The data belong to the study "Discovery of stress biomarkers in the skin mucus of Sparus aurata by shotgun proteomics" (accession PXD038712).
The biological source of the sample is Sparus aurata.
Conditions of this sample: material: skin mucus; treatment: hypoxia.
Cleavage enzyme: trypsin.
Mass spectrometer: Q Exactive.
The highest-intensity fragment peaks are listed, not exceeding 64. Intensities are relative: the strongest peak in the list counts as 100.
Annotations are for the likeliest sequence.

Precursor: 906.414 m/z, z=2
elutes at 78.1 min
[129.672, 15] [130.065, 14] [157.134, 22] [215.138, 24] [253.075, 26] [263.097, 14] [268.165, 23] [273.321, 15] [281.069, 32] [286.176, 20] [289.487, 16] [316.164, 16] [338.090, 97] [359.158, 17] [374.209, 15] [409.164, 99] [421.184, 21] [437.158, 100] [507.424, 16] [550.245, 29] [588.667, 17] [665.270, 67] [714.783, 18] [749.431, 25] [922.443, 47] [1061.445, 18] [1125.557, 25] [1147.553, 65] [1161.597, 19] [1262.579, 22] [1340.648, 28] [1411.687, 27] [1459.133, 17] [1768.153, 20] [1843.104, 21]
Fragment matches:
421.184	y3
922.443	y7
1147.553	y9
1262.579	y10
281.069	b2
338.090	b3
437.158	b4
550.245	b5
665.270	b6
253.075	a2
409.164	a4
374.209	internal PYL
Possible identities: {"C[Pyro-carbamidomethyl]HGVIDPQPYLQNC[Carbamidomethyl]K": "75%"}
Measured neutral mass: 1810.813 Da